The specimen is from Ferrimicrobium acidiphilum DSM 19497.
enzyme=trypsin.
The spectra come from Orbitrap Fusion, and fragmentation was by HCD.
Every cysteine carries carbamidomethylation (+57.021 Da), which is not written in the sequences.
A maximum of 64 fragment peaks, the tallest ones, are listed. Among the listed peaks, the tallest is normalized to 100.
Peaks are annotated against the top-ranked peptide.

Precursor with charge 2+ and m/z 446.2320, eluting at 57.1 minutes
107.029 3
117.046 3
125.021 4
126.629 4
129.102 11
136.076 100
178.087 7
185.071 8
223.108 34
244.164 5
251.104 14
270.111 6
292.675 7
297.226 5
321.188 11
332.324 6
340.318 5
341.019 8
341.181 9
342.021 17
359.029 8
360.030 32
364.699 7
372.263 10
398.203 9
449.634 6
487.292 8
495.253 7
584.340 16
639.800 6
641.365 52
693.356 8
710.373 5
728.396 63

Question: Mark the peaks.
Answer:
129.102: y1-H2O+
136.076: immonium Y
223.108: a2+
244.164: y2+
251.104: b2+
270.111: GPD internal
292.675: y5++
321.188: y6++
341.181: PDK internal
364.699: y7++
372.263: y3+
398.203: GPDK internal
487.292: y4+
584.340: y5+
641.365: y6+
728.396: y7+

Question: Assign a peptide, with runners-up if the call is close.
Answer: YSGPDKPK (very strong, 99%)